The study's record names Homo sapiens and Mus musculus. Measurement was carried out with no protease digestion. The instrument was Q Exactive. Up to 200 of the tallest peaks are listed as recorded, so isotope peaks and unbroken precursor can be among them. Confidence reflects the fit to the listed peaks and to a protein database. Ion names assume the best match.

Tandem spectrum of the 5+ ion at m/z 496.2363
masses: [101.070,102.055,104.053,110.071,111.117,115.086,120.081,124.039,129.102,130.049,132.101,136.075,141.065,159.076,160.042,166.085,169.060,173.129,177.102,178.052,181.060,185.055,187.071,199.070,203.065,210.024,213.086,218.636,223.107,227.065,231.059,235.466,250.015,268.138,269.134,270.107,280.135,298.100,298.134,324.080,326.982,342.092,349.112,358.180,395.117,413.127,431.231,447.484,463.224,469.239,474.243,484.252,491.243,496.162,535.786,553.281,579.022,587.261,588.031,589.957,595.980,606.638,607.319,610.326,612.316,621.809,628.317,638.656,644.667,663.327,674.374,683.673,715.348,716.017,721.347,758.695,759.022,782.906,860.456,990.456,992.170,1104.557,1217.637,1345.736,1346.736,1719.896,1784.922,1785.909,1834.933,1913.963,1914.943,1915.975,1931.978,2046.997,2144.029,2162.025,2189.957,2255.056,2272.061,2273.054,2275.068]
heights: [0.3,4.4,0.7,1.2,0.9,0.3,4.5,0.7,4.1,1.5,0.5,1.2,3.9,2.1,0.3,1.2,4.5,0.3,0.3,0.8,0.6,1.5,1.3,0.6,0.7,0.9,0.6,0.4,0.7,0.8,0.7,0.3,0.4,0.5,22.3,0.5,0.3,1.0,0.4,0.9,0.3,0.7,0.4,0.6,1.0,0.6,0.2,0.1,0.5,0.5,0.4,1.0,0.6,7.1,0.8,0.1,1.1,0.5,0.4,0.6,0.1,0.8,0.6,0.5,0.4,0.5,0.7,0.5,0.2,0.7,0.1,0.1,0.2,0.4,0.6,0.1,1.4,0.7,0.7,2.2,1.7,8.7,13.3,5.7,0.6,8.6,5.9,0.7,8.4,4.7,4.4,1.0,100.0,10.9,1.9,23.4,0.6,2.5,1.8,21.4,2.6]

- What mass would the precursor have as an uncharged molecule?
  Neutral mass = 5 × (m/z − 1.00728) = 2476.145 Da.

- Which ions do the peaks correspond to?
  166.09,y1
223.11,y2
1104.56,y9
1217.64,y10
1345.74,y11
1719.90,y14
860.46,y14²⁺
1834.93,y15
612.32,y15³⁺
1931.98,y16
644.67,y16³⁺
2047.00,y17
2162.03,y18
721.35,y18³⁺
187.07,b2
2255.06,b19
1913.96,y16-H2O
1914.94,y16-NH3
2144.03,y18-H2O
2273.05,y19-H2O
169.06,b2-H2O
298.10,b3-H2O
413.13,b4-H2O
102.06,a1
159.08,a2
203.07,int DD-CO
213.09,int DP
231.06,int DD
587.26,int PDRSM
715.35,int PDRSMK
104.05,immonium M
120.08,immonium F
136.08,immonium Y
1346.74,y11 isotope
1915.98,y16-NH3 isotope

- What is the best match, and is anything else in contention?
  EGEDDPDRSMKLSFRTRAYGF 0.99